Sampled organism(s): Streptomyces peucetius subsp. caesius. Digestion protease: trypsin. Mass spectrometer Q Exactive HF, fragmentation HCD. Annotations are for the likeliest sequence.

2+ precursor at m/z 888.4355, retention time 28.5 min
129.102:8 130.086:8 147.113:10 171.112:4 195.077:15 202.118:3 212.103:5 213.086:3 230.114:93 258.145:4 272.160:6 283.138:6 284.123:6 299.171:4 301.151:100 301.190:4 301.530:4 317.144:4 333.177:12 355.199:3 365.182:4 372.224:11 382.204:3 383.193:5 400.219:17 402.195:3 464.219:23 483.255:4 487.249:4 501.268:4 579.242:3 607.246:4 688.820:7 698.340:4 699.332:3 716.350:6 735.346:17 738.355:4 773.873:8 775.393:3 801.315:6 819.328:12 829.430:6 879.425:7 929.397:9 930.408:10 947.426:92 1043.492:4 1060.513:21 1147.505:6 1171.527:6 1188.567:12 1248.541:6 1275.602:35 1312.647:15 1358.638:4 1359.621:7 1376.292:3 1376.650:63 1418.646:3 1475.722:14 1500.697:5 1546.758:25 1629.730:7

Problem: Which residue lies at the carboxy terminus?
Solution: The residue is lysine (K).

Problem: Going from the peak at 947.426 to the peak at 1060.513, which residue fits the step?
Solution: The separation is 113.087, consistent with leucine or isoleucine (L/I) at residue mass 113.084.

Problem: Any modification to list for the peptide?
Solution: None.

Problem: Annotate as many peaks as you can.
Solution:
147.113 → y1 +K
333.177 → y3 +GE
464.219 → y4 +M
579.242 → y5 +D
735.346 → y6 +R
947.426 → y8 +PD
1060.513 → y9 +I
1188.567 → y10 +Q
1275.602 → y11 +S
1376.650 → y12 +T
688.820 → y12^2
1475.722 → y13 +V
738.355 → y13^2
1546.758 → y14 +A
773.873 → y14^2
230.114 → b2 +TQ
301.151 → b3 +A
400.219 → b4 +V
501.268 → b5 +T
716.350 → b7 +SQ
829.430 → b8 +I
1312.647 → b12
1500.697 → b14 +MG
129.102 → y1-H2O
130.086 → y1-NH3
258.145 → y2-H2O
930.408 → y8-NH3
1043.492 → y9-NH3
1171.527 → y10-NH3
1358.638 → y12-H2O
1359.621 → y12-NH3
212.103 → b2-H2O
213.086 → b2-NH3
283.138 → b3-H2O
284.123 → b3-NH3
382.204 → b4-H2O
383.193 → b4-NH3
483.255 → b5-H2O
698.340 → b7-H2O
699.332 → b7-NH3
202.118 → a2
372.224 → a4
879.425 → prec-H2O^2
171.112 → int. AV
272.160 → int. AVT
299.171 → int. QAV
317.144 → int. TSQ

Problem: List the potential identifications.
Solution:
* TQAVTSQIPDRDMGEK (99%)

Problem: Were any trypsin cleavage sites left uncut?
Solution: The number of missed sites is 1: after R11.

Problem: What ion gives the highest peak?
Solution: Ion: b3. m/z: 301.151. Corresponds to the first 3 residues (TQA), charge 1+.